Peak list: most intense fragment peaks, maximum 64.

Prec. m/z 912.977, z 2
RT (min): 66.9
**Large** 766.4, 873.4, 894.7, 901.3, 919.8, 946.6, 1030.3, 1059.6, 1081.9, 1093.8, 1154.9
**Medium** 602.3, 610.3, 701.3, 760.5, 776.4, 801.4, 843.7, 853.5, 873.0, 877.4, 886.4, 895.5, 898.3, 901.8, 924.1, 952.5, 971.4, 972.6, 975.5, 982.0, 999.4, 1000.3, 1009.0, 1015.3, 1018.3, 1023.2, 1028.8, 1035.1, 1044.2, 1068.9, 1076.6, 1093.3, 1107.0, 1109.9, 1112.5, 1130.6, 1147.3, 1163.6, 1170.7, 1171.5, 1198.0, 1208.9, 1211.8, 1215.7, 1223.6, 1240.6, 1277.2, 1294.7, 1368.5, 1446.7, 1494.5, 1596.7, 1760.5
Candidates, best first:
1. (pyro)-QIAENAGVSGDVVINTVR, 90%
Elemental formula: C77H129N23O28; Explained intensity: 17%; Cleavages seen: 6 of 17; Protein match: Chaperonin GroEL (groEL, B7GPR8); Taxon: Bifidobacterium longum; Order not fixed by the main ion series: Q1-I2, A3-A6, G7-V8, G10-V12, I14-R18
Peak identities:
602.3 y5
610.3 b6
701.3 y6
766.4 b8
801.4 y16(2+)
853.5 b9
898.3 y8-NH3
972.6 y9
1059.6 y10
1215.7 y12
1223.6 b13

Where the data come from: The study's record names Bifidobacterium longum subsp. infantis and Bifidobacterium longum subsp. infantis ATCC 15697 = JCM 1222 = DSM 20088. Sample details: strain: ATCC 15697 (UMA 272); material: cells; medium: modified MRS with L-cysteine 0.03% only; time: mid-exponential phase. Enzyme: trypsin. The data come from Orbitrap Fusion. Fragment tolerance: 0.5 m/z.